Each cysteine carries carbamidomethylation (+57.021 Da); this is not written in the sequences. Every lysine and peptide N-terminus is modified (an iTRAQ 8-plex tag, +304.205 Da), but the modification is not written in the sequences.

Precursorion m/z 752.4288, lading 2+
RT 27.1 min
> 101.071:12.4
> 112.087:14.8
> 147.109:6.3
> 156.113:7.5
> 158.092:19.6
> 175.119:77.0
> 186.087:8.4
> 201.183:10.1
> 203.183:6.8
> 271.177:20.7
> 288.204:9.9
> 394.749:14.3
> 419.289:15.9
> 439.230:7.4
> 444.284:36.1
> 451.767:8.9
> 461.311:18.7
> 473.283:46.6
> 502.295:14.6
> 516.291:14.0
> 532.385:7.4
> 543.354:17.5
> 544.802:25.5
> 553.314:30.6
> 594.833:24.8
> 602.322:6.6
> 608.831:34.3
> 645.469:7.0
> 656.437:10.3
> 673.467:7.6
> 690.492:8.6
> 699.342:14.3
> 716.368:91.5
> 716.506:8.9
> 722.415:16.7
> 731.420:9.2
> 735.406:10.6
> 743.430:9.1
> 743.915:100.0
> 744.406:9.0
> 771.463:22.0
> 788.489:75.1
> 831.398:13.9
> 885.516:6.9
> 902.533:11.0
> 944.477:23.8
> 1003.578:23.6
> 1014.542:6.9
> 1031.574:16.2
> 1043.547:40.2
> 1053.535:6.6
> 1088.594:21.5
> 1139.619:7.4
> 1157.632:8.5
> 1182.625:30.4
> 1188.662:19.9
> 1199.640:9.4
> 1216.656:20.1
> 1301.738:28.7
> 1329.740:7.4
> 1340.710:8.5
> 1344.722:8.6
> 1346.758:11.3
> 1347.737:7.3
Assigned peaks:
mz,ion
101.071,immonium Q
112.087,immonium R-NH3
158.092,y1-NH3
175.119,y1
186.087,internal-GQ
271.177,y2-NH3
288.204,y2
451.767,b5++
461.311,b1
473.283,y4
516.291,b6++
532.385,a2
543.354,b2-NH3
544.802,b7++
602.322,y5
608.831,b8++
645.469,a3
656.437,b3-NH3
673.467,b3
699.342,y6-NH3
716.368,y6
743.430,precursor-H2O++
743.915,precursor-NH3++
771.463,b4-NH3
788.489,b4
831.398,y7
885.516,b5-NH3
902.533,b5
944.477,y8
1003.578,a6
1014.542,b6-NH3
1031.574,b6
1043.547,y9
1088.594,b7
1188.662,a8
1199.640,b8-NH3
1216.656,b8
1301.738,a9
1329.740,b9
Best match: RVLDNEGQLR
Confidence: 0.99
Chemical formula: C56[13C]7H110N21[15N]O20
Calculated mass: 1502.8472 Da
Precursor mass error: -2.8 ppm
Matched intensity: 74%
Backbone bonds with an ion: 9 of 9
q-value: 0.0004
Order taken from the database: none

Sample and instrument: The sample under study is from Capra hircus. Experimental condition: strain: Anhui white goat; material: ovary; itraq mix: prepubertal and pubertal ovaries. The digesting enzyme was trypsin. For these measurements the instrument was Q Exactive HF.